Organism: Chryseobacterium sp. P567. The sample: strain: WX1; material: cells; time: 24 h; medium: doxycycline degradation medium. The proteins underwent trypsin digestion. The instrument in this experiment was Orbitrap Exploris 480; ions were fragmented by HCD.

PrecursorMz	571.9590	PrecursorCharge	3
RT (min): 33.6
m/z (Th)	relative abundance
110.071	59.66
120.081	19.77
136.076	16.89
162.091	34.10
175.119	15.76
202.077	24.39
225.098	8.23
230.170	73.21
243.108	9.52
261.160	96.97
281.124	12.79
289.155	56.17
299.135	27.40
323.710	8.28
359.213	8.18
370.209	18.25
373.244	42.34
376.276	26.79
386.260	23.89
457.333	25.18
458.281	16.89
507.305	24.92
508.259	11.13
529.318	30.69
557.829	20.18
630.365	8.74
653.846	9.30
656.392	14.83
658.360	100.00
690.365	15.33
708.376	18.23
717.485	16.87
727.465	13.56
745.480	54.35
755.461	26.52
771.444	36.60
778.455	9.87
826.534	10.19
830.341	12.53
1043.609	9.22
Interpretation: [TMT6plex]-EVAEILSEHSFHS (0.99)
Modifications: a TMT 6/10/11-plex tag on the N-terminus | Precursor mass error: -1.2 ppm | Intensity explained: 37% | Backbone bonds with an ion: 7 of 12 | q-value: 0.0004 | Source protein: CBS domain-containing protein (EU348_01205, A0A411DHM5) | Location: 104-116 | Precursor neutral mass: 1712.855 Da | Peptide ends: one end was not made by the enzyme | Order not shown by the fragments: S7-F11, H12-S13
Annotated peaks: Imm-H 110.071 | Imm-F 120.081 | y2-H2O 225.098 | intact tag 230.170 | y2 243.108 | b1 359.213 | b2 458.281 | b3 529.318 | a4 630.365 | b10-H2O 2+ 653.846 | b4 658.360 | b5 771.444 | y7 830.341